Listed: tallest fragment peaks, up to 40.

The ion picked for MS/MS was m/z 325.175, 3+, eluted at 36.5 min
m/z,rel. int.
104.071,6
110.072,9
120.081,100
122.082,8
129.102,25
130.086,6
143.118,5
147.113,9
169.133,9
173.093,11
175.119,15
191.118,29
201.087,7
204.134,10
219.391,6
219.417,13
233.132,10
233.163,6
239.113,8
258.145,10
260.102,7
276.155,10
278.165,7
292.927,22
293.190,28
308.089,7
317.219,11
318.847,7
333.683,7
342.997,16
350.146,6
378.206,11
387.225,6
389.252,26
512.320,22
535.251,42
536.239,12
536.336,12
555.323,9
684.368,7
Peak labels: [(147.113, "y1+"), (555.323, "y4+"), (278.165, "y4++"), (684.368, "y5+"), (378.206, "y6++"), (129.102, "y1-H2O+"), (130.086, "y1-NH3+"), (333.683, "y5-H2O++"), (191.118, "a2+"), (110.072, "imm. H"), (120.081, "imm. F")]
Suggested sequence: AFAETH(+57.02)IK
Chance of being right: 55%
Precursor neutral mass: 972.503 Da

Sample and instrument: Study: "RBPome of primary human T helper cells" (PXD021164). The analysed material came from Homo sapiens. The sample: material: CD4+ T helper cells (TH0 culture); treatment: UV crosslinking; extract: oligo-dT RNA interactome capture eluate, RNase treated. Protein digestion was performed with trypsin. Run on Q Exactive HF, fragmented with HCD.